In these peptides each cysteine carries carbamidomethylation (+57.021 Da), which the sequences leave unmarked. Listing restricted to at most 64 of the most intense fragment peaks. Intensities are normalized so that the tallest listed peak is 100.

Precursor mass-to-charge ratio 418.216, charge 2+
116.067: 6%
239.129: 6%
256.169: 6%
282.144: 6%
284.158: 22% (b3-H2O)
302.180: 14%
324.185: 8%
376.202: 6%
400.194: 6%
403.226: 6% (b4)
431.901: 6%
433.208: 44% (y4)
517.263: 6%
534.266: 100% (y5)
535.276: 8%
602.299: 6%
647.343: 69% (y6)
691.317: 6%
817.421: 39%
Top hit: STLTGSNR
ID confidence: 0.90
Theoretical neutral mass: 834.4195 Da | Share of listed intensity explained: 66% | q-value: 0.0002 | Protein: Low-density lipoprotein receptor-related protein 2 (Lrp2, A2ARV4) | Protein positions: 2579-2586 | Observed mass: 834.417 Da

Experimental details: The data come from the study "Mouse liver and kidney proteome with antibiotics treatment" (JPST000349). The biological source of the sample is Mus musculus. Digested with trypsin. Run on TripleTOF 5600.